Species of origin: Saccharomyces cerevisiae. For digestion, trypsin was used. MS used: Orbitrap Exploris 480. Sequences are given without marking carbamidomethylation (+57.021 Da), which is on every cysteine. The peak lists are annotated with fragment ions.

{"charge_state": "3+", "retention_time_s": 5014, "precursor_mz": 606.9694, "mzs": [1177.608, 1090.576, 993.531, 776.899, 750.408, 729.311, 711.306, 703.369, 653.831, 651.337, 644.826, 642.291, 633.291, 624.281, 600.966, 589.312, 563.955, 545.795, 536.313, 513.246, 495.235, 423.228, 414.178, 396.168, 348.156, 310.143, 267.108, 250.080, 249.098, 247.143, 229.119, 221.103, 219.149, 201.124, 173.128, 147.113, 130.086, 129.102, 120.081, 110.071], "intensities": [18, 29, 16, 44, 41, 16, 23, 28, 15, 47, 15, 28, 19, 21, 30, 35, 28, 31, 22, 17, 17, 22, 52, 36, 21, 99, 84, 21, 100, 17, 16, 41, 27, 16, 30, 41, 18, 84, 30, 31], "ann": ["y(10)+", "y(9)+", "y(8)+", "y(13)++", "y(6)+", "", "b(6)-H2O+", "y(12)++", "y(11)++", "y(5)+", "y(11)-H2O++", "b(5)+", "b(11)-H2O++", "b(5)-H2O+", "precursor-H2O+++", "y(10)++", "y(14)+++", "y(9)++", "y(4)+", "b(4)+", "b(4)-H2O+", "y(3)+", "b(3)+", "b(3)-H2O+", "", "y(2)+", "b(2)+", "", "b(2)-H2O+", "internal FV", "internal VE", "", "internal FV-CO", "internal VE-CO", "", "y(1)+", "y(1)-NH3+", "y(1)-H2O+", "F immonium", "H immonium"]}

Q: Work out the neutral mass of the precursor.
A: Using (m/z − 1.00728) × 3, the mass is 1817.886 Da.

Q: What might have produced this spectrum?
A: EHFVESPDKVDLIM[+31.9898]K (fairly confident, 90%)